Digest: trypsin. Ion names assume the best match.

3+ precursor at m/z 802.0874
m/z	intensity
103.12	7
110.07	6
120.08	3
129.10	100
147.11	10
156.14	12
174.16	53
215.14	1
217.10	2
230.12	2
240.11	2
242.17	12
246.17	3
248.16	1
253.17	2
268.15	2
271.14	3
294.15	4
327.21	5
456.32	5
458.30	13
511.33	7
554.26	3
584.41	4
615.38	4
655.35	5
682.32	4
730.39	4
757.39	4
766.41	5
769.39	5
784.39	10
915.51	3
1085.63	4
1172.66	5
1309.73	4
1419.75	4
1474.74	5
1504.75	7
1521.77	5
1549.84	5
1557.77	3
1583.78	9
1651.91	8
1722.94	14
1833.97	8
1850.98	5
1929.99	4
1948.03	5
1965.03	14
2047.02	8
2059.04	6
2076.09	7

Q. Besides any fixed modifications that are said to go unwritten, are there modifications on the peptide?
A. Yes, this peptide carries cyclisation to pyroglutamate on the N-terminus.

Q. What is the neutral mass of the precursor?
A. The neutral mass is 2403.240 Da, from (m/z − 1.00728) × 3.

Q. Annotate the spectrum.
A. 147.11 [y1] | 456.32 [y4] | 584.41 [y5] | 915.51 [y8] | 1085.63 [y10] | 1172.66 [y11] | 1309.73 [y12] | 655.35 [y12++] | 1651.91 [y15] | 1722.94 [y16] | 1850.98 [y17] | 1965.03 [y18] | 554.26 [b5] | 682.32 [b6] | 129.10 [y1-H2O] | 1419.75 [y13-H2O] | 1833.97 [y17-NH3] | 1948.03 [y18-NH3] | 2076.09 [y19-NH3] | 110.07 [immonium H]

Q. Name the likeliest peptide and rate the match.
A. (-17.03)-QTVQNQATLQHSGLESDKPLVK
Certainty: almost certain, 99%
Also possible: none found

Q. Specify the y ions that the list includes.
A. y1, y4, y5, y8, y10, y11, y12, y15, y16, y17 and y18.

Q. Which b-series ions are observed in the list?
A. b5 and b6.

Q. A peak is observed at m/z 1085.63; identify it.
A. The peak at m/z 1085.63 comes from y10, that is, the last 10 residues (GLESDKPLVK), charge 1+.

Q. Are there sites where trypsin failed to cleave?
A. None present.